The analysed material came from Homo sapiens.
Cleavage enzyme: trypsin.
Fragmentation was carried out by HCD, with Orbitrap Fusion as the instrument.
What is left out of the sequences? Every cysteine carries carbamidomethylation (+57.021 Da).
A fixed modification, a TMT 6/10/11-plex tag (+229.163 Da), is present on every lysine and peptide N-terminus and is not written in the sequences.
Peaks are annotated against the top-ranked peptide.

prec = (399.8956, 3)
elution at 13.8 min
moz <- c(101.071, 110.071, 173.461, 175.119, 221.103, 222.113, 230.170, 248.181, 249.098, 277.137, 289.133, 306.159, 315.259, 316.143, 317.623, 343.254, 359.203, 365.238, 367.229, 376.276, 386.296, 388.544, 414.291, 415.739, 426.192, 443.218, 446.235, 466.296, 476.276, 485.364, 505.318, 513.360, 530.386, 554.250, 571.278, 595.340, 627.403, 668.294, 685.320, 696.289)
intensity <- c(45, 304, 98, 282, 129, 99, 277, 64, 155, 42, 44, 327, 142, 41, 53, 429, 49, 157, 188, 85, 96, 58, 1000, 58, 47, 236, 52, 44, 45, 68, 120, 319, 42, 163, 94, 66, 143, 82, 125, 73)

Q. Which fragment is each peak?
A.
- y(1), 175.119
- y(2), 306.159
- y(3), 443.218
- y(3)^2, 222.113
- y(4), 571.278
- y(5), 685.320
- b(1), 343.254
- b(2), 414.291
- b(3), 513.360
- b(4), 627.403
- y(2)-NH3, 289.133
- y(3)-NH3, 426.192
- y(4)-NH3, 554.250
- y(5)-NH3, 668.294
- a(1), 315.259
- a(2), 386.296
- a(3), 485.364
- Q immonium, 101.071
- H immonium, 110.071
- whole tag, 230.170

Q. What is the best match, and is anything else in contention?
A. IAVNQHMR
Assignment confidence: firm

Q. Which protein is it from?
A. UDP-glucose:glycoprotein glucosyltransferase 2 (UGGT2, Q9NYU1), residues 349 to 356.

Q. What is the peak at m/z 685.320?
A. The ion y(5) gives the peak at m/z 685.320; it corresponds to the last 5 residues (NQHMR), charge 1+.

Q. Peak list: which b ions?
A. b1, b2, b3 and b4.

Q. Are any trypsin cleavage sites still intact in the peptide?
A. Count: 0.